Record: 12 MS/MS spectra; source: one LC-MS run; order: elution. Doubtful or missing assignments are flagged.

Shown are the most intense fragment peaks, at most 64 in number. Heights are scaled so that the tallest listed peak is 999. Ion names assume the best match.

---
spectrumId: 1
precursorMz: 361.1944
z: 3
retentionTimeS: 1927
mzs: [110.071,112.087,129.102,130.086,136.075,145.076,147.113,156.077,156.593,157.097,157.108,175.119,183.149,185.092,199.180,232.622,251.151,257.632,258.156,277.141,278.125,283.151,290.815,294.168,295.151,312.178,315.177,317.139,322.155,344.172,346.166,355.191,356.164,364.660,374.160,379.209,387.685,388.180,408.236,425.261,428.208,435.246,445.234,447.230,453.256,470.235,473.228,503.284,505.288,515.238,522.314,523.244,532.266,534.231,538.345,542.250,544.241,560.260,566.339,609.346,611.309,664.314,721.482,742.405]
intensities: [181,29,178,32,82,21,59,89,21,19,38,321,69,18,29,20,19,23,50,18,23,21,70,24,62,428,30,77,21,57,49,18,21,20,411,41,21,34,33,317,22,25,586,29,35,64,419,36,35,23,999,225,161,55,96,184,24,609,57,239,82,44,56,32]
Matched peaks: 110.071 is imm H | 112.087 is imm R-NH3 | 129.102 is GV-CO internal | 156.593 is y2 2+ | 157.097 is GV internal | 157.108 is y1-H2O | 175.119 is y1 | 185.092 is SP internal | 251.151 is IH internal | 294.168 is y2-H2O | 295.151 is y2-NH3 | 312.178 is y2 | 317.139 is b2 | 346.166 is a3 | 355.191 is p-H2O 3+ | 374.160 is b3 | 408.236 is y3-NH3 | 425.261 is y3 | 445.234 is a4 | 473.228 is b4 | 505.288 is y4-NH3 | 522.314 is y4 | 532.266 is a5 | 542.250 is b5-H2O | 560.260 is b5 | 609.346 is y5
Shortlist:
#1 RC(cam)GVSPIHR (confidence 0.99)
Mods: carbamidomethylation on C2; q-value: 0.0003

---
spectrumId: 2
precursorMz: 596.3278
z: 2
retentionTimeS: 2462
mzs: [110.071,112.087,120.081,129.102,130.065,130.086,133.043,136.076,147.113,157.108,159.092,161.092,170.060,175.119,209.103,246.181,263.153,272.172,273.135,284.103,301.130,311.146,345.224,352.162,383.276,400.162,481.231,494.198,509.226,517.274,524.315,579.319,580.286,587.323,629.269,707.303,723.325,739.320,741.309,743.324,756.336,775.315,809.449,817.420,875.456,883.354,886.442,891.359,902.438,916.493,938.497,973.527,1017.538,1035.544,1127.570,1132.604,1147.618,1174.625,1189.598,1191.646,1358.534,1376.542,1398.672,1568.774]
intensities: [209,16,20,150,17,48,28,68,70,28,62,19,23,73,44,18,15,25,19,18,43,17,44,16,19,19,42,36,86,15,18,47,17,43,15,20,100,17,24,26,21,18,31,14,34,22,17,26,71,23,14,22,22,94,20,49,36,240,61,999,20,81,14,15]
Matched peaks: 112.087 is imm R-NH3 | 136.076 is imm Y | 157.108 is y1-H2O | 175.119 is y1 | 587.323 is p-H2O 2+ | 809.449 is y7 | 817.420 is b7 | 916.493 is b8 | 938.497 is y8 | 1017.538 is b9 | 1035.544 is y9 | 1191.646 is p
Shortlist:
#1 RPEYVATVTR (confidence 0.90)
Mods: none; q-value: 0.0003

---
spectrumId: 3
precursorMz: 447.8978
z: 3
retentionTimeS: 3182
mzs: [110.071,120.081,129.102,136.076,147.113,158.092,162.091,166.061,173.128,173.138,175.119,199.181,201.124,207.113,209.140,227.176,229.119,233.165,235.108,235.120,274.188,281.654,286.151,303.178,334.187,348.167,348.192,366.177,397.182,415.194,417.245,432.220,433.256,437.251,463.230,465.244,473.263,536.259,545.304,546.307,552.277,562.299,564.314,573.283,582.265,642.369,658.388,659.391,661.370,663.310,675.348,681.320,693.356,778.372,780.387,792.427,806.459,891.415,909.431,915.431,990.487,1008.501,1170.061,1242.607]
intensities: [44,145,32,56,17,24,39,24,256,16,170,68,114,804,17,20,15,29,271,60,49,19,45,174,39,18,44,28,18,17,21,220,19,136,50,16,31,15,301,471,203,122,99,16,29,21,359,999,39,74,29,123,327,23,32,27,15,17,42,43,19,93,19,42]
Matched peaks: 110.071 is imm H | 136.076 is imm Y | 158.092 is y1-NH3 | 175.119 is y1 | 274.188 is y2 | 281.654 is b5 2+ | 334.187 is b3 | 348.167 is HVE-H2O internal | 366.177 is HVE internal | 433.256 is b4 | 437.251 is y3 | 463.230 is PHVE internal | 465.244 is HVEV internal | 552.277 is y4 | 562.299 is b5 | 573.283 is y9 2+ | 661.370 is b6 | 663.310 is y5-H2O | 681.320 is y5 | 780.387 is y6 | 891.415 is y7-H2O | 909.431 is y7 | 990.487 is y8-H2O | 1008.501 is y8 | 1242.607 is y10
Shortlist:
#1 VPHVEVEDYVR (confidence 0.99)
Mods: none; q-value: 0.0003

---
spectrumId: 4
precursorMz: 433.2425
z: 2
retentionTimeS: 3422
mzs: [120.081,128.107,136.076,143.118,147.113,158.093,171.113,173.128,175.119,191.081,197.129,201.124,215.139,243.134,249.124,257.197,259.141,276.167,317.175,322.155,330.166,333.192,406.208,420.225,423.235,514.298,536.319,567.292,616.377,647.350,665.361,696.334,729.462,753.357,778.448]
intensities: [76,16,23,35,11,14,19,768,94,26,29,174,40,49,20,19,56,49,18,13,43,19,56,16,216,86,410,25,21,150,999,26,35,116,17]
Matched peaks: 120.081 is imm F | 158.093 is y1-NH3 | 173.128 is a2 | 175.119 is y1 | 201.124 is b2 | 215.139 is LE-CO internal | 243.134 is LE internal | 249.124 is FT internal | 259.141 is y2-NH3 | 276.167 is y2 | 330.166 is b3 | 406.208 is y3-NH3 | 423.235 is y3 | 536.319 is y4 | 647.350 is y5-H2O | 665.361 is y5 | 778.448 is y6
Shortlist:
#1 SLEIFTR (confidence 0.99)
Mods: none; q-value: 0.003

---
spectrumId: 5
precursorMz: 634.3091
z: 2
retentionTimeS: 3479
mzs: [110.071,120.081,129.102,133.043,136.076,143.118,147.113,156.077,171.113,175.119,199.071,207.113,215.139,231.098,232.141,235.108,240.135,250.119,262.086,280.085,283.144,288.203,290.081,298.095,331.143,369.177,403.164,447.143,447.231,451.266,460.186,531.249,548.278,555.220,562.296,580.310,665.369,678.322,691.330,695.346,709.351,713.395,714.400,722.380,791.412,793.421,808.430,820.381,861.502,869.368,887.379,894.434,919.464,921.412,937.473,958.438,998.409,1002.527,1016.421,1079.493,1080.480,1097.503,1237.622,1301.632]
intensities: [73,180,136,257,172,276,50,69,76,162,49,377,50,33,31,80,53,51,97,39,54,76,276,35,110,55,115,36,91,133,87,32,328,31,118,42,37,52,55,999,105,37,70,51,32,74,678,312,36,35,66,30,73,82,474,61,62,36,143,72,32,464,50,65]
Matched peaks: 120.081 is imm F | 133.043 is imm C(cam) | 143.118 is a2 | 171.113 is b2 | 175.119 is y1 | 232.141 is y2 | 262.086 is C(cam)E-CO internal | 290.081 is C(cam)E internal | 331.143 is b3 | 403.164 is IC(cam)E internal | 447.231 is y4 | 460.186 is b4 | 531.249 is y5-NH3 | 548.278 is y5 | 678.322 is y6-NH3 | 695.346 is y6 | 791.412 is y7-NH3 | 808.430 is y7 | 919.464 is y8-H2O | 937.473 is y8 | 1079.493 is y9-H2O | 1080.480 is y9-NH3 | 1097.503 is y9
Shortlist:
#1 GIC(cam)EIFTNTGR (confidence 0.99)
Mods: carbamidomethylation on C3; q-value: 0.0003

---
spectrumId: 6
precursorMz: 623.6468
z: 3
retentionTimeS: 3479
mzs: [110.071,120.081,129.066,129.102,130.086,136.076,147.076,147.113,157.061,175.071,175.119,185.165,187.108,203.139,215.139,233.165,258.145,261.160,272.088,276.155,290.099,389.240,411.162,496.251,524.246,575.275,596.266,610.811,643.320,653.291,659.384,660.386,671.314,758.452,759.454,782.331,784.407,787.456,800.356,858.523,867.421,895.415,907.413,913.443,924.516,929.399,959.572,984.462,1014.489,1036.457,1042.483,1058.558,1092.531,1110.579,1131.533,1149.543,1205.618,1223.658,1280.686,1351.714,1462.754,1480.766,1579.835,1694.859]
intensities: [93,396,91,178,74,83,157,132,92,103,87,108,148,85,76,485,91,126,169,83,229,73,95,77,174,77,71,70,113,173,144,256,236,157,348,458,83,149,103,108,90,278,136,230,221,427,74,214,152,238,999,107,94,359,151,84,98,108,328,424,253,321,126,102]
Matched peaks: 110.071 is imm H | 129.102 is y1-H2O | 130.086 is y1-NH3 | 147.076 is a2 | 147.113 is y1 | 157.061 is b2-H2O | 175.071 is b2 | 258.145 is y2-H2O | 272.088 is b3-H2O | 276.155 is y2 | 290.099 is b3 | 389.240 is y3 | 787.456 is y7 | 924.516 is y8 | 1110.579 is y10 | 1223.658 is y11 | 1280.686 is y12 | 1351.714 is y13 | 1462.754 is y14-H2O | 1480.766 is y14 | 1579.835 is y15 | 1694.859 is y16
Shortlist:
#1 SSDVEAGLGEHGLEVLEK (confidence 0.99)
Mods: none; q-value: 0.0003

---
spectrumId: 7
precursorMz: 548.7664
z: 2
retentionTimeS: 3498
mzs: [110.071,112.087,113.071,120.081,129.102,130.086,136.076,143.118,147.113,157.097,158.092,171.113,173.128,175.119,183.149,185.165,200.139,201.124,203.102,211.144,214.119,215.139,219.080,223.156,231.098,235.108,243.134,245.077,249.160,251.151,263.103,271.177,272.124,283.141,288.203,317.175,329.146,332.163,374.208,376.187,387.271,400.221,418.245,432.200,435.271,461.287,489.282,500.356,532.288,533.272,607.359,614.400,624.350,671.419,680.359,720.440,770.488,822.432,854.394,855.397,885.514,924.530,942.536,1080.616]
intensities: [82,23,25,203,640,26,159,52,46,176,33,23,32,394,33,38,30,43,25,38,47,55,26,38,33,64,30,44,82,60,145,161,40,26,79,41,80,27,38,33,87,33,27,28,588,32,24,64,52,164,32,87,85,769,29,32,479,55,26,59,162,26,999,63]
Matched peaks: 112.087 is imm R-NH3 | 120.081 is imm F | 158.092 is y1-NH3 | 175.119 is y1 | 215.139 is a2 | 243.134 is b2 | 432.200 is y3 | 854.394 is y7
Shortlist:
#1 LEAGFFPC(cam)R (confidence 0.80)

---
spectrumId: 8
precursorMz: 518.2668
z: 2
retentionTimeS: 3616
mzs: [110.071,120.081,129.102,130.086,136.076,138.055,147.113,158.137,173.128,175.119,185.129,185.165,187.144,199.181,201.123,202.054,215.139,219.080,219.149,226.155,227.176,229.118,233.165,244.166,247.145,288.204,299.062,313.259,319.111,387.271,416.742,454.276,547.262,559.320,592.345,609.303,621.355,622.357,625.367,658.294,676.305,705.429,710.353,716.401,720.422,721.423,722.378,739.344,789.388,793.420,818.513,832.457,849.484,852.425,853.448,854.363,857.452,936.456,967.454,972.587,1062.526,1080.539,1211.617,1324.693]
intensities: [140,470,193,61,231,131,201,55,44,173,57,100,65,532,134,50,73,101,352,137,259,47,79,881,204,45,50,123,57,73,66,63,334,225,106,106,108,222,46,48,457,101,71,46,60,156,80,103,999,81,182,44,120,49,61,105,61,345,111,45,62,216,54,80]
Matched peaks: 120.081 is imm F | 175.119 is y1 | 219.149 is a2 | 247.145 is b2 | 547.262 is y4 | 658.294 is y5-H2O | 676.305 is y5 | 789.388 is y6 | 936.456 is y7
Shortlist:
#1 VFLEGWER (confidence 0.99)
Mods: none; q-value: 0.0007

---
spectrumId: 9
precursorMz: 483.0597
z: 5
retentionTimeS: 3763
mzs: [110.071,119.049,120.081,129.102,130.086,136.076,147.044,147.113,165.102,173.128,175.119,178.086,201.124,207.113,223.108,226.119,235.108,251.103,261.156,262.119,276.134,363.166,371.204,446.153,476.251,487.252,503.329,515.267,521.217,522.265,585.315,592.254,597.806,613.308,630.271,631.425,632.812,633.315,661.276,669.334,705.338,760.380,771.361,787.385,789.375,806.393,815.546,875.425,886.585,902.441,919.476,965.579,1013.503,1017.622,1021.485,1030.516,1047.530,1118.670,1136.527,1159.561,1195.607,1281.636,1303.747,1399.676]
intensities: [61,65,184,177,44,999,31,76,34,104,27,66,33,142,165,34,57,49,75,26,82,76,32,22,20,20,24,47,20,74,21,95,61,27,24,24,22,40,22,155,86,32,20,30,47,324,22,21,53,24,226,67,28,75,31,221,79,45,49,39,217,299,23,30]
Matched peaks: 110.071 is imm H | 173.128 is a2 | 175.119 is y1 | 201.124 is b2 | 503.329 is y4 | 631.425 is y5 | 815.546 is y7 | 886.585 is y8 | 1017.622 is y9 | 1118.670 is y10 | 1303.747 is y12
Shortlist:
#1 SLGSANPHNMVNATMAALKSLKR (confidence 0.90)
Mods: none; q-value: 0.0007
Looks chimeric with: YSFQIHFNFNK (3+), giving 147.113 is y1 | 251.103 is b2 | 261.156 is y2 | 522.265 is y4 | 669.334 is y5 | 806.393 is y6 | 919.476 is y7 | 1047.530 is y8 | 1281.636 is y10

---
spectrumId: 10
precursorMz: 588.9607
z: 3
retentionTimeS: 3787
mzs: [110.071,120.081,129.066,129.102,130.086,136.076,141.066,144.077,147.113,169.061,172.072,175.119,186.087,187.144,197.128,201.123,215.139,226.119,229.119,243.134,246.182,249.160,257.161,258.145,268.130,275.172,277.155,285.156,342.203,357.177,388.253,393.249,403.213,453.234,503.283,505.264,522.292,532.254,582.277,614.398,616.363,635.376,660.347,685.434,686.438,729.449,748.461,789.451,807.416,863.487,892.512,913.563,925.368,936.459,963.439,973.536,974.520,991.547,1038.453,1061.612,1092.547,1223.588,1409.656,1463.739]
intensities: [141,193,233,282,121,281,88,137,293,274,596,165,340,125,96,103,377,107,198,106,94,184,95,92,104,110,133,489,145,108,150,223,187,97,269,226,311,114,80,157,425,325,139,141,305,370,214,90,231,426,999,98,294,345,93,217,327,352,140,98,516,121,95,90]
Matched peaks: 120.081 is imm F | 175.119 is y1 | 215.139 is a2 | 243.134 is b2 | 403.213 is y3 | 453.234 is b4-H2O | 532.254 is y4 | 660.347 is y5 | 807.416 is y6 | 936.459 is y7 | 1092.547 is y9 | 1223.588 is y10 | 1409.656 is y12
Shortlist:
#1 EILDAMGVEFKEPMR (confidence 0.99)
Mods: none; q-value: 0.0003
Looks chimeric with: NGIYIIDLQK (2+), giving 147.113 is y1 | 172.072 is b2 | 275.172 is y2 | 285.156 is b3 | 388.253 is y3 | 503.283 is y4 | 616.363 is y5 | 729.449 is y6 | 892.512 is y7

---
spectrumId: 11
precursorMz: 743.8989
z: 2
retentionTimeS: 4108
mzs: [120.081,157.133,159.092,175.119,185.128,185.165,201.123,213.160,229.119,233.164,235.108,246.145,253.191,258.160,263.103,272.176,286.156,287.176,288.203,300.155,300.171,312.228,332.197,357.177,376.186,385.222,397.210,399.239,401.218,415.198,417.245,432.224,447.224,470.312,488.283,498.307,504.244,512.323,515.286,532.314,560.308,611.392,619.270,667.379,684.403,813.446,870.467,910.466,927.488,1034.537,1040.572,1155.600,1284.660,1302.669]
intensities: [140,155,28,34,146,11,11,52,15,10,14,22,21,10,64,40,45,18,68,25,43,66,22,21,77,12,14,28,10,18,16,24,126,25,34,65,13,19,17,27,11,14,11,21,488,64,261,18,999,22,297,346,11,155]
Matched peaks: 120.081 is imm F | 157.133 is a2 | 175.119 is y1 | 185.128 is b2 | 201.123 is DL-CO internal | 229.119 is DL internal | 235.108 is FD-CO internal | 263.103 is FD internal | 288.203 is y2 | 300.155 is VAE internal | 332.197 is b3 | 357.177 is LGGE internal | 376.186 is LFD internal | 397.210 is EPVA internal | 399.239 is y3-H2O | 417.245 is y3 | 447.224 is b4 | 488.283 is y4 | 532.314 is a5 | 560.308 is b5 | 667.379 is y6-NH3 | 684.403 is y6 | 813.446 is y7 | 870.467 is y8 | 910.466 is y9-NH3 | 927.488 is y9 | 1040.572 is y10 | 1155.600 is y11 | 1284.660 is y12-H2O | 1302.669 is y12
Shortlist:
#1 ALFDLGGEPVAEIR (confidence 0.99)
Mods: none; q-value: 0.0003

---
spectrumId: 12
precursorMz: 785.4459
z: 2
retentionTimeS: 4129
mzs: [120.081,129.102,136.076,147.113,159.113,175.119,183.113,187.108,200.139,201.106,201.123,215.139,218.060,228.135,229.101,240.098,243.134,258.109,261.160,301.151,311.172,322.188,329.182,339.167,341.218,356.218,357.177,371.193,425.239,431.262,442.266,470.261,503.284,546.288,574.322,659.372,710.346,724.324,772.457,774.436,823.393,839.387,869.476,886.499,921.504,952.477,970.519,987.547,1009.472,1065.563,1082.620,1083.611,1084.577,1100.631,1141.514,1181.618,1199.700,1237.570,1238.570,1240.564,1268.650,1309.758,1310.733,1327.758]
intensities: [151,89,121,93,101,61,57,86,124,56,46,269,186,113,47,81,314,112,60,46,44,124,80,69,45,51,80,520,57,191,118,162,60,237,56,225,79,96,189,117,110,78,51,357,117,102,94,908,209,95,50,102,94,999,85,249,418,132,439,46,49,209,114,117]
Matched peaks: 129.102 is y1-H2O | 147.113 is y1 | 200.139 is QV-CO internal | 215.139 is a2 | 228.135 is QV internal | 240.098 is EQ-H2O internal | 243.134 is b2 | 258.109 is EQ internal | 311.172 is LTN-H2O internal | 329.182 is LTN internal | 339.167 is EQV-H2O internal | 341.218 is QVL internal | 357.177 is EQV internal | 371.193 is b3 | 431.262 is y4 | 442.266 is a4 | 470.261 is b4 | 546.288 is y5 | 659.372 is y6 | 772.457 is y7 | 869.476 is y8-NH3 | 886.499 is y8 | 970.519 is y9-NH3 | 987.547 is y9 | 1082.620 is y10-H2O | 1083.611 is y10-NH3 | 1100.631 is y10 | 1199.700 is y11 | 1309.758 is y12-H2O | 1310.733 is y12-NH3 | 1327.758 is y12
Shortlist:
#1 IEQVLTNLIDNGIK (confidence 0.99)
Mods: none; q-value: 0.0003

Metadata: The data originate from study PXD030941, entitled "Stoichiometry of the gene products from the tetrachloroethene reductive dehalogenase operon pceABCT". Cell-free extracts and soluble and membrane fractions from cultures grown on H2 with tetrachloroethene were analysed by discovery shotgun proteomics. These runs guided peptide selection for a targeted, heavy-peptide quantification. Enzyme used for proteolysis: trypsin. MS/MS acquired on Orbitrap Exploris 480.